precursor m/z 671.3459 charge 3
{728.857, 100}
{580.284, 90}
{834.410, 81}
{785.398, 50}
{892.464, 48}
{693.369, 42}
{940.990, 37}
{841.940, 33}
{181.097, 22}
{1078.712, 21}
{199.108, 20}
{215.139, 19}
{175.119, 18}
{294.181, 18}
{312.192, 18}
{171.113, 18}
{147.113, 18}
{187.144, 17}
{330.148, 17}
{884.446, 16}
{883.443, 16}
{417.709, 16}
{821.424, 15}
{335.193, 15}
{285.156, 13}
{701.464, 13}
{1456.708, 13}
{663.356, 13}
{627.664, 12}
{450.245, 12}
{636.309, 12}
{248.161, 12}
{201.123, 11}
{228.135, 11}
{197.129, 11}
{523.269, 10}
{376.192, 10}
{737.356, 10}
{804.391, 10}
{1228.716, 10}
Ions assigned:
147.113,y1 +K
248.161,y2 +T
335.193,y3 +S
1456.708,y13
728.857,y13(2+)
785.398,y14(2+) +I
841.940,y15(2+) +I
892.464,y16(2+) +T
940.990,y17(2+) +P
627.664,y17(3+)
330.148,b3 +MPT
294.181,internal-PTI-18
312.192,internal-PTI
Suggested sequence: MPTIIPVRDEFGSYASTK, probability 99%
Formula: C90H142N22O28S
Precursor error: +3.7 ppm
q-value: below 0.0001

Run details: The biological source of the sample is Maribacter sp. MAR_2009_72. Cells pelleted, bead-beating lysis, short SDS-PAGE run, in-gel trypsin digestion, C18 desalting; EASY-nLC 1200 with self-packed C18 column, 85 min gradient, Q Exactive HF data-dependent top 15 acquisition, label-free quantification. Recorded for this sample: strain: MAR_2009_72 (DSM 29384); material: cells; medium: HaHa_100V with 0.3 g/L casamino acids; treatment: galactose; dose: 2 g/L; time: harvest at OD600 0.25. The sample was digested using trypsin. MS2 spectra: HCD, acquired on Q Exactive HF.